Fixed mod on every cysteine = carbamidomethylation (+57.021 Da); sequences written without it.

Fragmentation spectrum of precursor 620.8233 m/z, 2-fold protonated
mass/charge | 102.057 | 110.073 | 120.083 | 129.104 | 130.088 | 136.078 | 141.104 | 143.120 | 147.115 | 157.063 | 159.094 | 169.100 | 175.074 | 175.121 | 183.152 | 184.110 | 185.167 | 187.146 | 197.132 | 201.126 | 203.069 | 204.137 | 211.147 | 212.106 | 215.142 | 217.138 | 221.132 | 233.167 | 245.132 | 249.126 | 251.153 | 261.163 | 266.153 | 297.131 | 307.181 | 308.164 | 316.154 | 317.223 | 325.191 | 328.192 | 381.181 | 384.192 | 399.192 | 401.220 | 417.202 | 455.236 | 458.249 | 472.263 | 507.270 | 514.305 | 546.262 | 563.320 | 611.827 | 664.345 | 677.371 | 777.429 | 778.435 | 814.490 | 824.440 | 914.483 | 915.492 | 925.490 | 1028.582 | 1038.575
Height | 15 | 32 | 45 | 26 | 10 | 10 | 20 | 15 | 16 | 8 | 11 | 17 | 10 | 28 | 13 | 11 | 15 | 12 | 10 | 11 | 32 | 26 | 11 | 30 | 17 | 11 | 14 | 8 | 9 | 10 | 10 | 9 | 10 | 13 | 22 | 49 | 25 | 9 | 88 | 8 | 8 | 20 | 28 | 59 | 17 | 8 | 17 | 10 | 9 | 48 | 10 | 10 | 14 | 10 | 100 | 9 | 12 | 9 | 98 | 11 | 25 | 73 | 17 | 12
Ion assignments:
ion	m/z
imm(E)	102.057
imm(F)	120.083
imm(Y)	136.078
a2	175.074
y1	175.121
internal-LP-CO	183.152
internal-LT-CO	187.146
internal-LT-H2O	197.132
b2	203.069
internal-LP	211.147
internal-LT	215.142
internal-TF-CO	221.132
internal-TF	249.126
b3	316.154
y3-NH3	384.192
b4-H2O	399.192
y3	401.220
b4	417.202
y4	514.305
b5-H2O	546.262
y5	677.371
y6	824.440
y7	925.490
y8	1038.575
Leading candidate: SDLTFYLPER
ID confidence: 99%
Modified residues: none; Formula: C57H85N13O18; Theoretical neutral mass: 1239.6136 Da; Error: +14.9 ppm; Order taken from the database: S1-D2, P8-E9

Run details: The digestion used trypsin. Spectra were acquired by HCD fragmentation; the instrument was Q Exactive HF-X.